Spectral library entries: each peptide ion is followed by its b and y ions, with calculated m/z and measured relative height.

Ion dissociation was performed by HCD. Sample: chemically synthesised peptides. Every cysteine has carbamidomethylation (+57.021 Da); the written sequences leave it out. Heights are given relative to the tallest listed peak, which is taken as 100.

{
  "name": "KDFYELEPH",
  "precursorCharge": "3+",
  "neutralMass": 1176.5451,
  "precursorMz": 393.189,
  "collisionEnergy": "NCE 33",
  "masses": [156.077, 253.130, 391.198, 244.129, 554.261, 382.172, 495.256, 683.304, 624.299, 248.132],
  "heights": [100.0, 46.9, 15.3, 14.5, 6.2, 3.9, 3.7, 2.2, 1.3, 0.8],
  "ion": ["y1+", "y2+", "b3+", "b2+", "b4+", "y3+", "y4+", "b5+", "y5+", "y4++"]
}

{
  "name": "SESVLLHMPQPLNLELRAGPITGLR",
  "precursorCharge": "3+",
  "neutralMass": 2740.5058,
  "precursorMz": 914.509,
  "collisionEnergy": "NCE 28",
  "masses": [923.039, 1057.089, 988.559, 897.450, 1113.631, 766.409, 516.266, 1170.173, 527.330, 810.483, 403.182, 304.114, 629.350, 175.119, 217.082, 874.513, 979.530, 784.468, 656.409, 1263.223, 648.393, 713.430, 1227.662, 1688.868],
  "heights": [100.0, 47.0, 40.3, 17.1, 15.9, 15.1, 9.3, 6.8, 6.1, 5.9, 5.9, 5.1, 4.7, 3.6, 2.4, 2.2, 1.9, 1.6, 1.1, 1.1, 1.0, 0.9, 0.8, 0.8],
  "ion": ["y17++", "y19++", "y18++", "b8+", "y20++", "b7+", "b5+", "y21++", "y10++", "y15++", "b4+", "b3+", "b6+", "y1+", "b2+", "y16++", "b17++", "y8+", "y6+", "y23++", "y12++", "y7+", "b23++", "b15+"]
}

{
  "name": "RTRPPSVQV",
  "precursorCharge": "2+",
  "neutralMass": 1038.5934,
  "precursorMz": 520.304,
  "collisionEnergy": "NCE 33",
  "masses": [511.310, 626.351, 461.764, 414.257, 883.500, 397.735, 246.145, 348.201, 782.452, 118.086, 432.245, 529.298, 794.463, 258.156, 345.213, 304.685],
  "heights": [100.0, 96.0, 88.4, 40.3, 36.7, 30.8, 26.8, 21.0, 11.4, 10.8, 10.7, 7.5, 6.4, 4.3, 4.0, 3.2],
  "ion": ["b4+", "y6+", "b8++", "b3+", "y8+", "b7++", "y2+", "b6++", "y7+", "y1+", "y4+", "y5+", "b7+", "b2+", "y3+", "b5++"]
}

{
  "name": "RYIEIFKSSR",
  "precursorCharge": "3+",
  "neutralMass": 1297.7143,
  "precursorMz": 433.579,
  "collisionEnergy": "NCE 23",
  "masses": [433.256, 562.298, 477.278, 349.183, 675.382, 369.219, 624.346, 822.451, 312.677, 239.143, 175.119, 571.814, 262.151, 737.430, 562.809, 281.653, 411.729],
  "heights": [100.0, 41.0, 34.3, 31.0, 30.0, 22.7, 20.8, 17.7, 16.9, 8.8, 5.8, 5.6, 2.8, 2.6, 2.1, 1.8, 1.7],
  "ion": ["b3+", "b4+", "y4+", "y3+", "b5+", "y6++", "y5+", "b6+", "y5++", "y4++", "y1+", "y9++", "y2+", "y6+", "b9++", "b4++", "b6++"]
}

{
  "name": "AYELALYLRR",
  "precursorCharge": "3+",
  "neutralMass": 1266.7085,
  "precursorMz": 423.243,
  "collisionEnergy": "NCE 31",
  "masses": [517.311, 452.790, 598.843, 396.248, 175.119, 235.108, 360.729, 607.367, 791.489, 720.452, 444.304, 304.187, 364.150, 477.234, 331.220, 904.573],
  "heights": [100.0, 46.5, 25.8, 17.5, 15.5, 9.4, 5.4, 4.8, 3.9, 2.9, 2.5, 2.4, 1.5, 1.1, 1.0, 0.6],
  "ion": ["y8++", "y7++", "y9++", "y6++", "y1+", "b2+", "y5++", "y4+", "y6+", "y5+", "y3+", "y4++", "b3+", "b4+", "y2+", "y7+"]
}

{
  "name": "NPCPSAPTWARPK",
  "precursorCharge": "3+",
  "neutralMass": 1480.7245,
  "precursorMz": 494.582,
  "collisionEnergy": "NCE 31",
  "masses": [657.383, 471.304, 555.806, 758.431, 428.245, 855.484, 372.134, 147.113, 400.267, 329.195, 212.103, 244.166, 635.822, 463.764, 1013.553, 507.280, 926.521, 556.218, 1110.605, 236.156],
  "heights": [100.0, 92.7, 67.4, 50.0, 48.1, 37.7, 23.0, 18.2, 15.4, 14.1, 14.1, 12.3, 12.1, 10.3, 8.3, 5.1, 4.3, 3.4, 3.1, 2.9],
  "ion": ["y5+", "y4+", "y10++", "y6+", "y7++", "y7+", "b3+", "y1+", "y3+", "y5++", "b2+", "y2+", "y11++", "y8++", "y9+", "y9++", "y8+", "b5+", "y10+", "y4++"]
}

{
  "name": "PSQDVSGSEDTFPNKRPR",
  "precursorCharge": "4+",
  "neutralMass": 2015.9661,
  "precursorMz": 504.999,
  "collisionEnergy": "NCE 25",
  "masses": [565.807, 508.293, 630.328, 702.355, 527.246, 745.871, 428.178, 673.844, 497.583, 449.565, 384.235, 468.572, 671.299, 614.278, 457.770, 185.092, 758.332, 377.540, 339.198, 420.555, 640.645, 175.119, 611.634, 313.151],
  "heights": [100.0, 59.1, 49.3, 38.3, 37.7, 31.8, 30.5, 28.0, 21.5, 18.9, 17.3, 16.7, 16.7, 14.0, 12.7, 9.7, 8.0, 7.8, 7.6, 7.6, 6.8, 6.2, 4.4, 3.2],
  "ion": ["y9++", "y8++", "y10++", "y12++", "b5+", "y13++", "b4+", "y11++", "y13+++", "y11+++", "y6++", "y12+++", "b7+", "b6+", "y7++", "b2+", "b8+", "y9+++", "y8+++", "y10+++", "y17+++", "y1+", "y16+++", "b3+"]
}

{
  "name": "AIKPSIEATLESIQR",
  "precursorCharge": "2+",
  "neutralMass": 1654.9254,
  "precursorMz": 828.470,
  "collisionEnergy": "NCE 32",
  "masses": [1343.717, 1046.548, 736.409, 917.505, 1246.664, 846.468, 503.294, 175.119, 1159.632, 672.362, 632.336, 745.420, 303.178, 185.128, 313.223, 610.392, 416.262],
  "heights": [100.0, 21.8, 14.8, 14.7, 11.1, 10.1, 8.7, 8.3, 8.3, 7.3, 5.2, 3.9, 2.9, 2.8, 2.1, 1.9, 1.9],
  "ion": ["y12+", "y9+", "y13++", "y8+", "y11+", "y7+", "y4+", "y1+", "y10+", "y12++", "y5+", "y6+", "y2+", "b2+", "b3+", "b6+", "y3+"]
}

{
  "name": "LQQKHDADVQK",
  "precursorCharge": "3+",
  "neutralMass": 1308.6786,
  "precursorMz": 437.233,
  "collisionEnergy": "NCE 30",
  "masses": [468.730, 147.113, 812.390, 242.150, 675.331, 406.698, 518.265, 374.240, 598.805, 534.775, 582.294, 560.304, 489.267, 470.746, 275.171, 1035.522],
  "heights": [100.0, 98.1, 88.5, 81.2, 56.5, 51.7, 50.0, 47.6, 41.2, 36.6, 34.1, 26.0, 25.8, 22.2, 16.0, 14.1],
  "ion": ["b8++", "y1+", "y7+", "b2+", "y6+", "y7++", "b9++", "y3+", "y10++", "y9++", "b10++", "y5+", "y4+", "y8++", "y2+", "b9+"]
}

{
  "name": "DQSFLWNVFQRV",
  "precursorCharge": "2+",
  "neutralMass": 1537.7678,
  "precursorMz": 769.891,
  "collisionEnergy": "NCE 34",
  "masses": [948.505, 244.093, 762.426, 1061.589, 549.314, 331.125, 1295.690, 648.383, 274.187, 1208.657, 402.246, 591.277, 478.193, 118.086, 777.357, 712.378],
  "heights": [100.0, 69.8, 68.2, 53.1, 49.3, 33.2, 29.1, 23.6, 17.8, 17.5, 17.2, 8.3, 7.7, 5.9, 5.3, 4.0],
  "ion": ["y7+", "b2+", "y6+", "y8+", "y4+", "b3+", "y10+", "y5+", "y2+", "y9+", "y3+", "b5+", "b4+", "y1+", "b6+", "y11++"]
}

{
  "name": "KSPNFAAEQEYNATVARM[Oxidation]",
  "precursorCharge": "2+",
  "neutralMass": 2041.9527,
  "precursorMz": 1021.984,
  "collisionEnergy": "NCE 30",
  "masses": [914.420, 941.451, 1198.552, 1070.494, 393.191, 1327.595, 1398.632, 939.461, 593.308, 778.388, 845.415, 957.936, 664.345, 716.373, 645.336, 1469.669, 492.260, 574.298, 216.134, 1102.516, 322.154, 973.474, 808.872, 427.230, 166.053],
  "heights": [100.0, 31.6, 30.2, 28.2, 25.6, 22.0, 18.9, 18.7, 17.9, 17.3, 15.2, 14.0, 13.0, 12.8, 12.6, 11.4, 11.2, 9.9, 8.9, 8.3, 6.7, 6.2, 5.2, 5.0, 3.3],
  "ion": ["y16++", "y8+", "y10+", "y9+", "y3+", "y11+", "y12+", "b17++", "y5+", "y7+", "b8+", "y17++", "y6+", "b7+", "b6+", "y13+", "y4+", "b5+", "b2+", "b10+", "y2+", "b9+", "y14++", "b4+", "y1+"]
}

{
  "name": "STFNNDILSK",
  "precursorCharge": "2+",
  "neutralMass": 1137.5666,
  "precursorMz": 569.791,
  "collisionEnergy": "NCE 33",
  "masses": [803.426, 950.494, 234.145, 347.229, 689.383, 189.087, 460.313, 147.113, 575.340, 475.751, 679.268, 336.155],
  "heights": [100.0, 78.7, 72.9, 54.9, 48.7, 42.7, 26.1, 26.0, 19.6, 8.2, 2.8, 2.0],
  "ion": ["y7+", "y8+", "y2+", "y3+", "y6+", "b2+", "y4+", "y1+", "y5+", "y8++", "b6+", "b3+"]
}

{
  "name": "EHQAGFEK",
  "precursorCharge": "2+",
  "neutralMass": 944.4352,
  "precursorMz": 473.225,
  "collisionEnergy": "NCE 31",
  "masses": [267.109, 679.341, 408.704, 147.113, 551.282, 395.167, 480.245, 670.294, 276.155],
  "heights": [100.0, 98.4, 94.1, 85.9, 84.7, 39.7, 34.9, 28.0, 9.5],
  "ion": ["b2+", "y6+", "y7++", "y1+", "y5+", "b3+", "y4+", "b6+", "y2+"]
}